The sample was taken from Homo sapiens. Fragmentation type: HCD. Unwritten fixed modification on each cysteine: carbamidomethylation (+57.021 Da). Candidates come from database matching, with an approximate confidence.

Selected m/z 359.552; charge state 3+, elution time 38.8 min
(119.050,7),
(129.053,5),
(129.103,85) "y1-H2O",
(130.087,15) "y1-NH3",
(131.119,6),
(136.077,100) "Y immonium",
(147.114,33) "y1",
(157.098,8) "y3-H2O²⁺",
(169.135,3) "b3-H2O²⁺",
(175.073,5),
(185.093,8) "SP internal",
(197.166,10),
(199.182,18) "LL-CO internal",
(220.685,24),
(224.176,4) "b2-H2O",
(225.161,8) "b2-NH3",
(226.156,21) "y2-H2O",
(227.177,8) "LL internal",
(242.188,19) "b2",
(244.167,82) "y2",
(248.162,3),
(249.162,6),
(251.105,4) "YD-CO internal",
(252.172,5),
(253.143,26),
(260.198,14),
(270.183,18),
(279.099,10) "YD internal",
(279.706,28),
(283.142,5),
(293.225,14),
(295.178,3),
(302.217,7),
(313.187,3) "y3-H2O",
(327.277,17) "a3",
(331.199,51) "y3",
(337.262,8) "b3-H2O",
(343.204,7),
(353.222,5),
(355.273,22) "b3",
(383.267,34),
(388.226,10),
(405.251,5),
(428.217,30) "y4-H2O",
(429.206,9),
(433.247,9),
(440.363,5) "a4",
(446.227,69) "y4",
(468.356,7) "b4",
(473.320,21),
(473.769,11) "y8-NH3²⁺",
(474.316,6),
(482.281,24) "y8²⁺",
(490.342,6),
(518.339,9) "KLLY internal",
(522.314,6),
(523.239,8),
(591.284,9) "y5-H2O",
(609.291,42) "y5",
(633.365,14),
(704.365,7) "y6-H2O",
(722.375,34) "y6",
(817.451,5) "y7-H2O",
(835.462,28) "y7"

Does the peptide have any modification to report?
No modifications to list.

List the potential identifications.
LKLLYDSPK
Confidence: near certain, 99%
Other candidates: none found

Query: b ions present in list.
b2, b3 and b4.